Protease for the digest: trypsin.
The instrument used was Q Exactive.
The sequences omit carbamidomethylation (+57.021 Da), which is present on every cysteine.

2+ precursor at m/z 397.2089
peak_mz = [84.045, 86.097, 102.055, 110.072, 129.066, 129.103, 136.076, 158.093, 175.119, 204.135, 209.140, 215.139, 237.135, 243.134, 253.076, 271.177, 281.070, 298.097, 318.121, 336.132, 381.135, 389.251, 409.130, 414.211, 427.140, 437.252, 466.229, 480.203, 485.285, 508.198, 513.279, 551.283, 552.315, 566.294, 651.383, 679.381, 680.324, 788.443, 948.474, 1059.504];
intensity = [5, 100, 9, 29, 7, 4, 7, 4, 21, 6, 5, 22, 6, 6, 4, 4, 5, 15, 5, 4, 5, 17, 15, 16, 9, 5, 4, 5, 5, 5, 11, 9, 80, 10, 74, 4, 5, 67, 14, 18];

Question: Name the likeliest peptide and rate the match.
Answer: LEFAEGK
How sure: fairly high

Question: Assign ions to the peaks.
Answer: 86.097: immonium L/I; 215.139: a2; 102.055: immonium E; 551.283: y5; 204.135: y2; 243.134: b2; 680.324: y6; 84.045: immonium E-H2O; 129.103: y1-H2O
Likely interfering peptide: LECHVYTIR [z=3] - 175.119: y1; 389.251: y3; 552.315: y4; 651.383: y5; 788.443: y6; 948.474: y7